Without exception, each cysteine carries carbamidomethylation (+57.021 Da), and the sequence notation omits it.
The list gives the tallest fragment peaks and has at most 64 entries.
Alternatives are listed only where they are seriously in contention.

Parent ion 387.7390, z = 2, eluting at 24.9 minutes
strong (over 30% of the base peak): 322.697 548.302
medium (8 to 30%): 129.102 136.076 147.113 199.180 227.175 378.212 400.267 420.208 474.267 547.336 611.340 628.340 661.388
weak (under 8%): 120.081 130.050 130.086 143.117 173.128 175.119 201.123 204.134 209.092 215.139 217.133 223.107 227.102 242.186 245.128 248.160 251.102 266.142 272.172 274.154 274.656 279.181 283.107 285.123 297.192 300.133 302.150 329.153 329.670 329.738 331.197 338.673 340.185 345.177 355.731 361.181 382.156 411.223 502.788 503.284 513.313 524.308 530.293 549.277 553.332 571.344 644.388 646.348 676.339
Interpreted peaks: {"548.302": "y5+", "199.180": "a2+", "129.102": "y1-H2O+", "661.388": "y6+", "420.208": "y4+", "147.113": "y1+", "611.340": "b6-NH3+", "227.175": "b2+", "204.134": "y2+", "331.197": "y6++", "130.086": "y1-NH3+", "274.656": "y5++", "530.293": "y5-H2O+", "571.344": "b5+", "345.177": "internal-KSE", "266.142": "y5-NH3++", "553.332": "b5-H2O+"}
Proposed peptide: LLKSEGK
Conf.: confident, 98%
Alternative assignments: none found
Mods: none
Formula: C34H63N9O11
Mass error: -1.6 ppm
Neutral mass: 773.463 Da
Stretches of unproven order: S4-E5

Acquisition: Experimental condition: run type: standard. Peptides were fragmented with HCD. Sample: chemically synthesised peptides.